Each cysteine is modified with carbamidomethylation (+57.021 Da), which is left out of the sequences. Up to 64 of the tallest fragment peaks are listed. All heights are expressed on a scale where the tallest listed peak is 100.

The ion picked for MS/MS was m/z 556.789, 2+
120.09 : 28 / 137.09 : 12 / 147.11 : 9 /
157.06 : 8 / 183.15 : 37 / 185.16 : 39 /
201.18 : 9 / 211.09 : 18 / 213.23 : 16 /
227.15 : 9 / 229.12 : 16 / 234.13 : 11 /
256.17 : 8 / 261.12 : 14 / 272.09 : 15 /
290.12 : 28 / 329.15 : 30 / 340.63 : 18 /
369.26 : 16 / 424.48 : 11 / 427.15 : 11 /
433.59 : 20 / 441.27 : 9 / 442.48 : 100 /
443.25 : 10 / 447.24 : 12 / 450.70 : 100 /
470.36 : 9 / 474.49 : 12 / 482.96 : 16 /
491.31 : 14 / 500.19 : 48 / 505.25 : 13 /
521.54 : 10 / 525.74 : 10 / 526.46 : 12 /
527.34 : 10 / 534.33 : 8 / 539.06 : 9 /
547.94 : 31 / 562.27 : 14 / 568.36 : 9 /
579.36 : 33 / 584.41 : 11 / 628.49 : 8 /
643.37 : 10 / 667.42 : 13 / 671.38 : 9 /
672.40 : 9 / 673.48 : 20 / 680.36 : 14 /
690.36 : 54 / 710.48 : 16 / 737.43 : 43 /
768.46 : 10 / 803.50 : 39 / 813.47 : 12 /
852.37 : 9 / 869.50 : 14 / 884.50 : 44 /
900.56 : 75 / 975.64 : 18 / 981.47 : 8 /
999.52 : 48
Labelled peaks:
120.09 → imm F
185.16 → y1
201.18 → a2
211.09 → b2-18
229.12 → b2
329.15 → y3
369.26 → y7^2
442.48 → y4 or y8^2
500.19 → y9^2
534.33 → b5
547.94 → precursor-18^2
579.36 → y5
643.37 → a6
671.38 → b6
680.36 → y6
737.43 → y7
884.50 → y8
981.47 → y9-18
999.52 → y9
Interpretation: IDFGTHISGR(+10)
Probability: 99%
Explained intensity: 41%; Backbone bonds with an ion: 8 of 9; Protein: Methionine aminopeptidase 2 (METAP2, P50579); Taxon: Homo sapiens; Measured neutral mass: 1111.563 Da; Residues the ladder does not order: S8-G9

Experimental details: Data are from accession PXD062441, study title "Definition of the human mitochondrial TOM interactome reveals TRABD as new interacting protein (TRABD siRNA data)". The sample comes from Homo sapiens. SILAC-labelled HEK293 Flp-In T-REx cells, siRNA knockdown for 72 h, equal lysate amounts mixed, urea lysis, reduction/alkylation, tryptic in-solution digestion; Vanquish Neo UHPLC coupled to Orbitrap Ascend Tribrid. Sample conditions: strain: HEK293 Flp-In T-REx; material: whole cell lysate; medium: SILAC DMEM high glucose with 10% dialyzed FBS; time: 72 h after siRNA transfection; silac mix: TRABD siRNA versus non-targeting siRNA. Proteins were cut into peptides with trypsin. Tandem mass spectra were obtained on Orbitrap Ascend by means of HCD fragmentation. The fragment scans are low resolution (about ±0.5 m/z).